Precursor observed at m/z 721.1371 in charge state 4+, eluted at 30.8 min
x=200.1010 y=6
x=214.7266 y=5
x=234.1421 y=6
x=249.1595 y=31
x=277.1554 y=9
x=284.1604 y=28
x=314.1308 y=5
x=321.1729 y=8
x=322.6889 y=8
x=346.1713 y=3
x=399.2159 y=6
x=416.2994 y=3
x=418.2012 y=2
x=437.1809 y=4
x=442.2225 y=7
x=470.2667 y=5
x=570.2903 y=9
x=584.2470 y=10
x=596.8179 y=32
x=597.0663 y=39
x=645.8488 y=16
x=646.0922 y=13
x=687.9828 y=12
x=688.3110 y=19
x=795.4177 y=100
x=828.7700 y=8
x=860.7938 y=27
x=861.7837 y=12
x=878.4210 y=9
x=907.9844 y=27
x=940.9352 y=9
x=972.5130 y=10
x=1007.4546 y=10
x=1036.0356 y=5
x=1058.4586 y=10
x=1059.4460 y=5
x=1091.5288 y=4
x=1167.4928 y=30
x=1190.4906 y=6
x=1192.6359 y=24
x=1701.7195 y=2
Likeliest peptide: TSIPVPSEKQPNQPRPADKEHELRK
Confidence: fairly high, 90%
PTMs: none
Elemental formula: C124H205N39O40
Theoretical neutral mass: 2880.5206 Da
Intensity explained: 43%
Backbone bonds with an ion: 7 of 24
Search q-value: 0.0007
Protein match: RNA binding motif protein 6 (Rbm6, S4R1W5)
Organism: Mus musculus
Stretches of unproven order: T1-I3, P6-K9, P11-K19, E20-E22, L23-K25
What each peak is: [(284.1604, "b3-H2O"), (399.2159, "b4"), (416.2994, "y3"), (470.2667, "b9^2+"), (570.2903, "internal PSEKQ"), (645.8488, "y22^4+"), (795.4177, "y20^3+"), (860.7938, "y22^3+"), (907.9844, "y15^2+"), (1036.0356, "b19^2+"), (1192.6359, "y20^2+")]

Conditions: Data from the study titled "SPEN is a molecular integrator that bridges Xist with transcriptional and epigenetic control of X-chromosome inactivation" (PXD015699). The specimen is from Mus musculus. Recorded for this sample: material: nuclear extract; extract: GFP-trap immunoprecipitate. The digesting enzyme was trypsin. Mass spectrometer: Q Exactive HF-X. Fragmentation method: HCD.